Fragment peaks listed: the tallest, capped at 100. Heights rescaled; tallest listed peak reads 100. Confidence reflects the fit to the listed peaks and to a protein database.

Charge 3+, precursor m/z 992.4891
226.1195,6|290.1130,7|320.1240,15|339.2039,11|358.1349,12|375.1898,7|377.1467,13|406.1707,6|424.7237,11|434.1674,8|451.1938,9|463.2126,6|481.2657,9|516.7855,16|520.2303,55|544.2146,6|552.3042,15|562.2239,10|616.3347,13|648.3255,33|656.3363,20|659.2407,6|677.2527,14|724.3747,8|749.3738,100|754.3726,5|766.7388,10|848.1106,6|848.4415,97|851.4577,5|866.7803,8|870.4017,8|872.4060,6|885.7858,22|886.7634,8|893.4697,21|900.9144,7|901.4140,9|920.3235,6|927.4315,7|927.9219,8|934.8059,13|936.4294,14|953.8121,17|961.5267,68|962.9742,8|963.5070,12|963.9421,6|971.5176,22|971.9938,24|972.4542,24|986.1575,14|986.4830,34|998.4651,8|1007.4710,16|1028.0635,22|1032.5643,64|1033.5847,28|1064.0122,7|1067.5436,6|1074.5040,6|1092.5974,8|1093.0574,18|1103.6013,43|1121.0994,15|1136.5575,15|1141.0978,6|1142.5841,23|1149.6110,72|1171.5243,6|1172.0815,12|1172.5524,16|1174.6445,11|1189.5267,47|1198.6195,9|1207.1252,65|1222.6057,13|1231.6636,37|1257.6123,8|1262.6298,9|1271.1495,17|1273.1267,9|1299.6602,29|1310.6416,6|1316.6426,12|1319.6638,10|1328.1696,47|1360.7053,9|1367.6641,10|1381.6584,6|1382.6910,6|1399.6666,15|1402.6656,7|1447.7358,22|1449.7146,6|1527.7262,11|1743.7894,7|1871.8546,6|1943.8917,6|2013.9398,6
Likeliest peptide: DGFGGQDGGELRPLQSEGAAALVTKGC[Carbamidomethyl]QR selected as M+1
P(correct): 0.99
Molecular formula: C123H200N40O44S; Theoretical neutral mass: 2973.4363 Da; Bond coverage: 24 of 28; From protein: Prolyl hydroxylase EGLN2 (EGLN2, Q96KS0); Protein positions: 78-106; Precursor neutral mass: 2974.445 Da (M+1 peak); Order taken from the database: G9-E10, P13-L14, C27-R29
Fragment assignments: y(3) +C[Carbamidomethyl]QR = 463.2126; y(4) +G = 520.2303; y(5) +K = 648.3255; y(6) +T = 749.3738; y(6)^2 = 375.1898; y(7) +V = 848.4415; y(7)^2 = 424.7237; y(8) +L = 961.5267; y(8)^2 = 481.2657; y(9) +A = 1032.5643; y(9)^2 = 516.7855; y(10) +A = 1103.6013; y(10)^2 = 552.3042; y(11) +A = 1174.6445; y(12) +G = 1231.6636; y(12)^2 = 616.3347; y(13) +E = 1360.7053; y(14) +S = 1447.7358; y(14)^2 = 724.3747; y(17)^2 +PLQ = 893.4697; y(18)^2 +R = 971.5176; y(19)^2 +L = 1028.0635; y(21)^2 +GE = 1121.0994; y(22)^2 +G = 1149.6110; y(23)^2 +D = 1207.1252; y(24)^2 +Q = 1271.1495; y(25)^2 +G = 1299.6602; y(26)^2 +G = 1328.1696; y(26)^3 = 885.7858; y(27)^3 +F = 934.8059; y(28)^3 +G = 953.8121; b(3) +DGF = 320.1240; b(4) +G = 377.1467; b(5) +G = 434.1674; b(6) +Q = 562.2239; b(7) +D = 677.2527; b(12) = 1189.5267; b(14) +PL = 1399.6666; b(15) +Q = 1527.7262; b(17) +SE = 1743.7894; b(17)^2 = 872.4060; b(18)^2 +G = 900.9144; b(19) +A = 1871.8546; b(19)^2 = 936.4294; b(21) +AA = 2013.9398; b(21)^2 = 1007.4710; b(22)^2 +L = 1064.0122; y(22)-NH3^2 = 1141.0978; y(24)-NH3^2 = 1262.6298; y(26)-NH3^2 = 1319.6638; b(6)-H2O = 544.2146; b(7)-H2O = 659.2407; b(12)-H2O = 1171.5243; b(14)-H2O = 1381.6584; b(19)-H2O^2 = 927.4315; b(19)-NH3^2 = 927.9219; b(21)-H2O^2 = 998.4651; a(5) = 406.1707; precursor-H2O^3 = 986.1575; precursor-NH3^3 = 986.4830; PLQ internal = 339.2039; GGQD internal = 358.1349; b(18)^2+i = 901.4140

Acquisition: Species sampled: Homo sapiens. Recorded for this sample: material: cell lysate GST pull-down; extract: GST affinity purification, tryptic peptides. Peptides were produced with trypsin as the protease. Run on Q Exactive, fragmented with HCD.